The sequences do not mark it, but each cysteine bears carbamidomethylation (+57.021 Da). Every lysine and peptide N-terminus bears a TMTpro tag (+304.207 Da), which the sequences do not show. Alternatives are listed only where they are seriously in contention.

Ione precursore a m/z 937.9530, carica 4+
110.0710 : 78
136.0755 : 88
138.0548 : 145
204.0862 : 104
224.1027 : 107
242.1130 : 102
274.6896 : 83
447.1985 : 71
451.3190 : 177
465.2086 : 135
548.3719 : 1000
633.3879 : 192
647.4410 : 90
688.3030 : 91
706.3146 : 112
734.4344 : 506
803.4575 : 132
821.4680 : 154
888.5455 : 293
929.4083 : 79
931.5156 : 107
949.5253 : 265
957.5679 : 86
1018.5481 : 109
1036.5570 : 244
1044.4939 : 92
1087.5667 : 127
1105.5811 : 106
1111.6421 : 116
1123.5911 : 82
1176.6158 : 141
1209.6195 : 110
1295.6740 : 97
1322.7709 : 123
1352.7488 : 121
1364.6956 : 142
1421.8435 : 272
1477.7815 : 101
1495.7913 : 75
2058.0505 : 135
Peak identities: 451.3190 -> y1+; 548.3719 -> y2+; 274.6896 -> y2++; 647.4410 -> y3+; 888.5455 -> y6+; 1209.6195 -> y9+; 633.3879 -> b3+; 734.4344 -> b4+; 821.4680 -> b5+; 949.5253 -> b6+; 1036.5570 -> b7+; 1123.5911 -> b8+; 1295.6740 -> b10+; 1495.7913 -> b12+; 957.5679 -> y7-H3PO4+; 1111.6421 -> y9-H3PO4+; 1352.7488 -> y12-H3PO4+; 803.4575 -> b5-H2O+; 931.5156 -> b6-H2O+; 1018.5481 -> b7-H2O+; 1105.5811 -> b8-H2O+; 1176.6158 -> b9-H2O+; 1364.6956 -> b11-H2O+; 1477.7815 -> b12-H2O+; 224.1027 -> int(PGS-H2O); 242.1130 -> int(PGS)
Sequence: TNLTSQSSATSLPGS[+79.9663]PGSPGSPGSPGS[+79.9663]PGSVPK (very low, 30%); alternatively TNLTSQSSATSLPGSPGS[+79.9663]PGSPGSPGS[+79.9663]PGSVPK (very low, 30%); alternatively TNLTSQSSATSLPGSPGSPGS[+79.9663]PGSPGS[+79.9663]PGSVPK (very low, 20%)
Source protein: SMEK homolog 1 (Ppp4r3a, A0A8I6AS21) | Organism: Rattus norvegicus | Observed mass: 3747.783 Da

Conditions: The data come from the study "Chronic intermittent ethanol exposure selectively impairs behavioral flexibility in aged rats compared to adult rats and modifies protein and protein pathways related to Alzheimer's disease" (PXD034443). This one is from Rattus norvegicus. Conditions of this sample: material: hippocampus; time: aged (70 weeks old at start); extract: phosphopeptide enrichment; tmt mix: ethanol gavage and water gavage rats; fraction: 11. The peptides come from proteins digested with trypsin. Data acquired on Q Exactive HF.